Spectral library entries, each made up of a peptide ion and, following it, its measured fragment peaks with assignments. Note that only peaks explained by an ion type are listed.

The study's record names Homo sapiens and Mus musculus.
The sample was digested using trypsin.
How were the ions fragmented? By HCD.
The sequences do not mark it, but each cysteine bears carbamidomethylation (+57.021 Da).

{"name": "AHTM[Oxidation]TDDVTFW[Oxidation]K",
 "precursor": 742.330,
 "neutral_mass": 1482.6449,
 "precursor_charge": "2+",
 "ions": [[110.071, 24, "imm H"], [120.081, 27, "imm F"], [129.102, 28, "y1-H2O"], [130.086, 11, "y1-NH3"], [147.113, 30, "y1"], [159.091, 9, "imm W"], [181.109, 21, "a2"], [209.103, 100, "b2"], [215.103, 6, "internal DV"], [239.115, 5, "internal HT"], [292.140, 6, "b3-H2O"], [310.150, 18, "b3"], [331.177, 8, "y2-H2O"], [349.188, 13, "y2"], [496.253, 6, "y3"], [597.302, 6, "y4"], [696.375, 4, "y5"], [697.803, 9, "y11-H2O++"], [706.812, 6, "y11++"], [710.327, 5, "parent-CH4SO++"], [733.326, 17, "parent-H2O++"], [733.818, 14, "parent-NH3++"], [887.368, 5, "b8"], [926.421, 5, "y7"], [970.401, 4, "b9-H2O"], [988.404, 5, "b9"], [1027.478, 6, "y8"], [1117.465, 4, "b10-H2O"], [1135.482, 4, "b10"], [1174.502, 8, "y9"], [1211.551, 12, "y10-CH4SO"], [1257.549, 6, "y10-H2O"], [1275.559, 23, "y10"]]}
How sure: 90%

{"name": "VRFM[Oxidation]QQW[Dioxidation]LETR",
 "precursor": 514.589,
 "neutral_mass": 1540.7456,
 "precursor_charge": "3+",
 "ions": [[120.081, 68, "b2-NH3++"], [159.093, 15, "imm W"], [175.119, 53, "y1"], [239.150, 48, "b2-NH3"], [256.176, 30, "b2"], [259.650, 10, "y4++"], [275.646, 22, "b4++"], [276.166, 100, "y2"], [339.675, 27, "b5++"], [403.245, 20, "b3"], [405.209, 74, "y3"], [518.294, 89, "y4"], [550.279, 61, "b4"], [614.339, 14, "b5-CH4SO"], [650.345, 12, "a5"], [678.346, 21, "b5"], [718.350, 13, "y5-H2O"], [719.332, 16, "y5-NH3"], [736.362, 52, "y5"], [806.397, 31, "b6"], [864.416, 20, "y6"], [992.472, 15, "y7"], [1024.456, 22, "b7"]]}
How sure: 90%

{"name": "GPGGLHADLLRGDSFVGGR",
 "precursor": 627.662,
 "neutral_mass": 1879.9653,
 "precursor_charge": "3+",
 "ions": [[110.071, 11, "imm H"], [112.087, 2, "imm R-NH3"], [120.081, 11, "imm F"], [127.086, 35, "a2"], [155.081, 15, "b2"], [158.091, 3, "y1-NH3"], [175.119, 6, "y1"], [194.093, 4, "b3-H2O"], [212.102, 7, "b3"], [269.124, 9, "b4"], [272.134, 3, "y3-NH3"], [354.213, 21, "a5"], [364.197, 2, "b5-H2O"], [382.208, 8, "b5"], [388.229, 3, "y4"], [475.741, 2, "y9++"], [491.274, 5, "a6"], [519.267, 9, "b6"], [532.283, 3, "y10++"], [535.297, 3, "y5"], [544.304, 3, "b11++"], [557.298, 12, "y16+++"], [576.305, 17, "y17+++"], [588.827, 34, "y11++"], [590.308, 3, "b7"], [608.654, 45, "y18+++"], [621.658, 23, "parent-H2O+++"], [630.328, 5, "b13++"], [646.340, 20, "y12++"], [681.859, 60, "y13++"], [705.331, 6, "b8"], [741.876, 5, "y14-NH3++"], [747.377, 3, "b15++"], [750.389, 100, "y14++"], [794.379, 9, "y8"], [796.918, 4, "b16++"], [806.931, 15, "y15++"], [818.410, 2, "b9"], [825.421, 3, "b17++"], [835.441, 23, "y16++"], [855.444, 5, "y17-NH3++"], [863.953, 96, "y17++"]]}
How sure: 99%